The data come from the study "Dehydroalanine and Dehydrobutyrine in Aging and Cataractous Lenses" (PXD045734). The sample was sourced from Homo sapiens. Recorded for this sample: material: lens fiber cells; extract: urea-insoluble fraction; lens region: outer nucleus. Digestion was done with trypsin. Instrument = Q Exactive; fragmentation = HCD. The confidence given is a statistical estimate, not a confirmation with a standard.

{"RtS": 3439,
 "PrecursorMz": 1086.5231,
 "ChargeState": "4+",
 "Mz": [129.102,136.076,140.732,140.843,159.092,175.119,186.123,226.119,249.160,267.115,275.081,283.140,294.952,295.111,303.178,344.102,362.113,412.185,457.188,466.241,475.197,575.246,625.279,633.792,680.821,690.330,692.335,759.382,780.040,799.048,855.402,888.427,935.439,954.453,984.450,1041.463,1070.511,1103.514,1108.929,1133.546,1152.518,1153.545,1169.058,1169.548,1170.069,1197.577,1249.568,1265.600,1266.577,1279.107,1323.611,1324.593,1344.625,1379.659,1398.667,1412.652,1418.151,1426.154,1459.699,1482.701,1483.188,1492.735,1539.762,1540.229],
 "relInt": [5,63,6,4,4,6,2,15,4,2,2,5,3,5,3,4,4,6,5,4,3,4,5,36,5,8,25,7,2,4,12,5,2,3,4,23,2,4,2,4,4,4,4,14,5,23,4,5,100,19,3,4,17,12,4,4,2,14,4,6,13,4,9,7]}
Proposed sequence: C(+57.02)NSIK(+57.02)VEGGTWAVYERPNFAGYMYILPQGEYPEYQR (more likely than not, 70%)
Explained peaks: imm. Y 136.076 | imm. W 159.092 | y1 175.119 | PQ internal 226.119 | YM-CO internal 267.115 | b2 275.081 | PQG internal 283.140 | YM internal 295.111 | y2 303.178 | b3-H2O 344.102 | b3 362.113 | PQGE internal 412.185 | b4-H2O 457.188 | y3 466.241 | b4 475.197 | PQGEY internal 575.246 | y10-NH3++ 625.279 | y10++ 633.792 | b12++ 680.821 | y11++ 690.330 | y5 692.335 | b6 759.382 | y6 855.402 | b7 888.427 | b16++ 954.453 | y7 984.450 | y8 1041.463 | b10 1103.514 | b19++ 1133.546 | b20++ 1169.058 | b21++ 1197.577 | y10 1266.577 | b22++ 1279.107 | b23++ 1344.625 | y11 1379.659 | b24++ 1426.154 | b13 1459.699 | b25++ 1482.701 | y12 1492.735